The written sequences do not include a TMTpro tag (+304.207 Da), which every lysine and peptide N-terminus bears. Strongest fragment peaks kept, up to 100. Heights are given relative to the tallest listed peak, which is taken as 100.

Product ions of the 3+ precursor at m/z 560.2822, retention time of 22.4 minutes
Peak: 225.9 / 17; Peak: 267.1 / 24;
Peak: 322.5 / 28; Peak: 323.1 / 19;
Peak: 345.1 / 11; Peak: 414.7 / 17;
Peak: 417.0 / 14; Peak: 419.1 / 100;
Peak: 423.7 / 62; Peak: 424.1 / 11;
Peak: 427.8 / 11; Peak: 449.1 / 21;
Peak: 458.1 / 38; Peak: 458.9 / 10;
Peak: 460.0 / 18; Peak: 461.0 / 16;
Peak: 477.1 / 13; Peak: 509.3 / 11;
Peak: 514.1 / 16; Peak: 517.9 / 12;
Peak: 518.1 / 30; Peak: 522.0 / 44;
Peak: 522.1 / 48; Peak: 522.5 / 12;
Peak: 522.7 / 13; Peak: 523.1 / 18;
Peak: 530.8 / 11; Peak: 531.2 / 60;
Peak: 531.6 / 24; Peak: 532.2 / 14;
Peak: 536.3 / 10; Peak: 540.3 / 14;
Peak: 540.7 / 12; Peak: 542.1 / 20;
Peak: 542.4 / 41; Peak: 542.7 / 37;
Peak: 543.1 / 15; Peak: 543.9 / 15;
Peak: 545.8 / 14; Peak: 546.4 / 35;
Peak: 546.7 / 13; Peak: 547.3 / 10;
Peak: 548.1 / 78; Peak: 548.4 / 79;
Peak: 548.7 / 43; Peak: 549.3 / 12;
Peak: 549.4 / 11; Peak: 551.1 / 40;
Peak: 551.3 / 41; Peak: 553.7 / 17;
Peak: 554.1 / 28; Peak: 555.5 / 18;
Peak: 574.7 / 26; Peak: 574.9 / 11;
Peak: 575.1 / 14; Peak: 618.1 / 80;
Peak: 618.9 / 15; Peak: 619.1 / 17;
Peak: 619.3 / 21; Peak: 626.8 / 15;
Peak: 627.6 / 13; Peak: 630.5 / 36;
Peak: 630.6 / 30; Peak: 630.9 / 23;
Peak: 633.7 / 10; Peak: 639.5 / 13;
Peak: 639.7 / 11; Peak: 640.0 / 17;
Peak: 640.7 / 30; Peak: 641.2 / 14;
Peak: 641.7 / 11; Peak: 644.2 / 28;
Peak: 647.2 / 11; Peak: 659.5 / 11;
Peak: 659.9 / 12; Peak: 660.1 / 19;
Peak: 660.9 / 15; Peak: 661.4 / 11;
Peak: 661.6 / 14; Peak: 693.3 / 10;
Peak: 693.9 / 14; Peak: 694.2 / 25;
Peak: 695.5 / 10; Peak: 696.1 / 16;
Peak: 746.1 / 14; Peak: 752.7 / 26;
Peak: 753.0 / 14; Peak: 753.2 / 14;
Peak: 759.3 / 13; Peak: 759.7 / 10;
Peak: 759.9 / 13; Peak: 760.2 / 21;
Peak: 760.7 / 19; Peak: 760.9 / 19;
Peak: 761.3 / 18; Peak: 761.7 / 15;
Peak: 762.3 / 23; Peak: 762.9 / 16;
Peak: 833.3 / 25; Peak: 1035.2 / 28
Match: no confident match

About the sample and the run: The specimen is from Homo sapiens. Sample details: material: pluripotent stem cell chromatin; extract: anti-PCGF3+5 chromatin immunoprecipitation (RIME). Digested with trypsin. Instrument: Orbitrap Fusion Lumos (fragmentation by CID). Fragment m/z values are accurate only to about 0.5.